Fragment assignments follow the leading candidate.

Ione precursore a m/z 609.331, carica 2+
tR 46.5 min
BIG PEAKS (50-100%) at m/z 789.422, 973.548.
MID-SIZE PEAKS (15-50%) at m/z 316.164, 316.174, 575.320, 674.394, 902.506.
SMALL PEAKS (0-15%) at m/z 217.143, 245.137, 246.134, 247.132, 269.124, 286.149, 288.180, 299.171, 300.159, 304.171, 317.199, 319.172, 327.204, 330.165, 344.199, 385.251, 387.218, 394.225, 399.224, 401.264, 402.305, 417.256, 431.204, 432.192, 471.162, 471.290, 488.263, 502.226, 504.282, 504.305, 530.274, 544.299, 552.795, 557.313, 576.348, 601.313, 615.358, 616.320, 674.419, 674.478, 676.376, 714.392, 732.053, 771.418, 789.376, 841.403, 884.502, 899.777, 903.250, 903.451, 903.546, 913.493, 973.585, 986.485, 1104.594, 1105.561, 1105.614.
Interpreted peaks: 217.143 (a2), 245.137 (b2), 286.149 (y2-H2O), 288.180 (a3), 300.159 (int(AID)), 316.174 (b3), 417.256 (y3), 431.204 (int(MAID)), 504.282 (y4), 552.795 (y10^2), 557.313 (y5-H2O), 575.320 (y5), 674.394 (y6), 714.392 (b7), 771.418 (y7-H2O), 789.422 (y7), 884.502 (y8-H2O), 902.506 (y8), 973.548 (y9), 1104.594 (y10)
Peptide matches:
* IMAIDVASLER [99%]
Mods: none | Chemical formula: C52H92N14O17S | Explained intensity: 74% | Bond coverage: 8 of 10 | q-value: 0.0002 | Observed mass: 1216.647 Da

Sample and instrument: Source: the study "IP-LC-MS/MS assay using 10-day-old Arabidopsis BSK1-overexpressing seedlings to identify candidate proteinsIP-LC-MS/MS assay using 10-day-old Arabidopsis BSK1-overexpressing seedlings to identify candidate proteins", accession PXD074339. The biological material was derived from Arabidopsis thaliana. Sample details: material: seedlings; time: 10 days; extract: anti-GFP immunoprecipitation. The peptides come from proteins digested with trypsin. The instrument in this experiment was timsTOF Pro; ions were fragmented by CID.